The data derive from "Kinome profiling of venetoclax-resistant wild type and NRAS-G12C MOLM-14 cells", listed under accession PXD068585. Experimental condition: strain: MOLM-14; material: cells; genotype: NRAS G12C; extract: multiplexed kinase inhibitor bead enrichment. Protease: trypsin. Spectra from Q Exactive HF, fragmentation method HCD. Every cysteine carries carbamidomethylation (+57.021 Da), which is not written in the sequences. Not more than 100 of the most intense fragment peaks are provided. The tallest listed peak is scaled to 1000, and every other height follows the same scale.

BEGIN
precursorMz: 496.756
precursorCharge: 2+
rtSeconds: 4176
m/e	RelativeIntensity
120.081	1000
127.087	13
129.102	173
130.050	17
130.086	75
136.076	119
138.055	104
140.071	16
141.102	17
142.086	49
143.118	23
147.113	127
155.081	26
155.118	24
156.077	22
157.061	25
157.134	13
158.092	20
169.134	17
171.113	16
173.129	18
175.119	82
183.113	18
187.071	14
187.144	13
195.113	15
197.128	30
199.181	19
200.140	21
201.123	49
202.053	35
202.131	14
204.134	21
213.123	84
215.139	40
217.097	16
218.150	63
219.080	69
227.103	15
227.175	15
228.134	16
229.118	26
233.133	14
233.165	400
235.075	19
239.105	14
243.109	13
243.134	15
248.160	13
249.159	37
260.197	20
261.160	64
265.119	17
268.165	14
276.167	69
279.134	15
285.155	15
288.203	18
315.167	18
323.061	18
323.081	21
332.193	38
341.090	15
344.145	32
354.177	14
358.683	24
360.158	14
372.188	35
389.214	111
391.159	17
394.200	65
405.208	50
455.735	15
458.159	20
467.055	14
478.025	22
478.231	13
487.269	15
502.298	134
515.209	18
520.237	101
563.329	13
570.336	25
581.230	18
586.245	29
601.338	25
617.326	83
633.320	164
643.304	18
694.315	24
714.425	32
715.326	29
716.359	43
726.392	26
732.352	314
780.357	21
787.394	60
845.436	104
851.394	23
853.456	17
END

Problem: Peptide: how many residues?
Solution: Length: 9 residues.

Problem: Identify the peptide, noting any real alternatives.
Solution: FLDDLGNAK
ID confidence: firm

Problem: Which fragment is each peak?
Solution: {"147.113": "y1 +K", "218.150": "y2 +A", "332.193": "y3 +N", "389.214": "y4 +G", "195.113": "y4++", "502.298": "y5 +L", "617.326": "y6 +D", "732.352": "y7 +D", "845.436": "y8 +L", "261.160": "b2 +FL", "129.102": "y1-H2O", "130.086": "y1-NH3", "200.140": "y2-H2O", "201.123": "y2-NH3", "315.167": "y3-NH3", "372.188": "y4-NH3", "715.326": "y7-NH3", "643.304": "b6-H2O", "233.165": "a2", "143.118": "LG-CO internal", "171.113": "LG internal", "229.118": "LD internal", "243.109": "GNA internal", "285.155": "LGN internal", "344.145": "LDD internal", "120.081": "immonium F"}

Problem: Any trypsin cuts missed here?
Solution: No.

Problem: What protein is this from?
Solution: BAG family molecular chaperone regulator 2 (BAG2, O95816), residues 124 to 132.

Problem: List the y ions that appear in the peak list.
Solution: y1, y2, y3, y4, y5, y6, y7 and y8.